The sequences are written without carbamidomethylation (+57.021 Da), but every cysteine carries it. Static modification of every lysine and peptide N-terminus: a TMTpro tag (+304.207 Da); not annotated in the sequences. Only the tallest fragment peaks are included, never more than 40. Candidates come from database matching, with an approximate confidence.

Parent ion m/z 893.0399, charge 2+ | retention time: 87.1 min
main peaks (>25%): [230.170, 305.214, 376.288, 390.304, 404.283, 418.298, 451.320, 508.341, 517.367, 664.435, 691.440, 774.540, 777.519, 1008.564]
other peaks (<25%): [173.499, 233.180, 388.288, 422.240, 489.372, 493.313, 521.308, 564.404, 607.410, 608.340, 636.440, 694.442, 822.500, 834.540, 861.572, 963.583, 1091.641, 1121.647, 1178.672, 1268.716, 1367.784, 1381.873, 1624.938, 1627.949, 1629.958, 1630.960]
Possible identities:
- LVFLGEQSVGK	firm
PTMs: only the fixed ones | Intensity explained: 60% | Bonds covered: 10 of 10 | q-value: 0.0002 | Neutral mass: 1784.065 Da | Residues the ladder does not order: none
Labelled peaks: 305.21 (intact tag), 390.30 (a1), 418.30 (b1), 451.32 (y1), 489.37 (a2), 508.34 (y2), 517.37 (b2), 607.41 (y3), 636.44 (a3), 664.44 (b3), 694.44 (y4), 777.52 (b4), 822.50 (y5), 834.54 (b5), 963.58 (b6), 1008.56 (y7), 1091.64 (b7), 1121.65 (y8), 1178.67 (b8), 1268.72 (y9), 1367.78 (y10)

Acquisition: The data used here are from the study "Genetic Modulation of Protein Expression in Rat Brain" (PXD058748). The biological source of the sample is Rattus norvegicus. Sample details: material: whole brain. The protein sample was treated with trypsin for digestion. Instrument: Orbitrap Fusion, HCD.